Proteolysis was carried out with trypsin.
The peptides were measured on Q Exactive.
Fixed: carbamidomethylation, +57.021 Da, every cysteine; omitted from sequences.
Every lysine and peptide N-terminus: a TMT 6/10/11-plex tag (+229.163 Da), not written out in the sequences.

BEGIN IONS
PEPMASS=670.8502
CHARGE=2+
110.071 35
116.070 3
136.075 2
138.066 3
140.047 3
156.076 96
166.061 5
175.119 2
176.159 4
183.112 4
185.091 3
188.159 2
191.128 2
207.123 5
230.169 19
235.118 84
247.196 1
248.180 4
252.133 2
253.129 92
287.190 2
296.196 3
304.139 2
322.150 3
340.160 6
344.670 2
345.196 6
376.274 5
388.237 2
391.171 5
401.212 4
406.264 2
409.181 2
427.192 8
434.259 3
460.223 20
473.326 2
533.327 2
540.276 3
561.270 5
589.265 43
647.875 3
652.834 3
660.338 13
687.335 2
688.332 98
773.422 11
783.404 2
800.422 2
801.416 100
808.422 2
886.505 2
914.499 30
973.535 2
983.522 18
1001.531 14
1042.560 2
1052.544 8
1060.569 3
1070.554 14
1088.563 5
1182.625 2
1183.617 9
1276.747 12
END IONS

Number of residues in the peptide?
Its length is 10 residues.

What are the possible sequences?
DDEVIISSPH, very strong

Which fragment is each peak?
110.071 immonium H; 138.066 y1-H2O; 156.076 y1; 185.091 int(SP); 230.169 whole tag; 235.118 y2-H2O; 253.129 y2; 322.150 y3-H2O; 340.160 y3; 345.196 b1; 409.181 y4-H2O; 427.192 y4; 460.223 b2; 540.276 y5; 561.270 a3; 589.265 b3; 660.338 a4; 688.332 b4; 773.422 a5; 783.404 b5-H2O; 801.416 b5; 886.505 a6; 914.499 b6; 973.535 a7; 983.522 b7-H2O; 1001.531 b7; 1060.569 a8; 1070.554 b8-H2O; 1088.563 b8

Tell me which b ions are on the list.
b1, b2, b3, b4, b5, b6, b7 and b8.